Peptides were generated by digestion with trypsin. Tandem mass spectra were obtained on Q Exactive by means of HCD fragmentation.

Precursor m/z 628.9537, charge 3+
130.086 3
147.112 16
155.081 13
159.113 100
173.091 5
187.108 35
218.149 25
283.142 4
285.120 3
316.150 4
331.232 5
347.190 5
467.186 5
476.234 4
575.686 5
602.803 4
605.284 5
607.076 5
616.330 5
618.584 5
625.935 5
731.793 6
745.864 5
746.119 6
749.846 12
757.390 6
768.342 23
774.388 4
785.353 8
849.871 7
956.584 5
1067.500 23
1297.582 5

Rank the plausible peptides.
SVEAGGSTEGK(gg)YEEEAK
Probability: 0.99

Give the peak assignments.
* 130.086 = y1-NH3
* 147.112 = y1
* 159.113 = a2
* 187.108 = b2
* 218.149 = y2
* 316.150 = b3
* 347.190 = y3
* 476.234 = y4
* 605.284 = y5
* 749.846 = y13²⁺
* 768.342 = y6
* 785.353 = y14²⁺
* 849.871 = y15²⁺
* 1067.500 = y8
* 1297.582 = y10

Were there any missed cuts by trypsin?
Zero.

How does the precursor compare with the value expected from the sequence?
The m/z should be 628.9534 in theory, so the error is +0.4 ppm.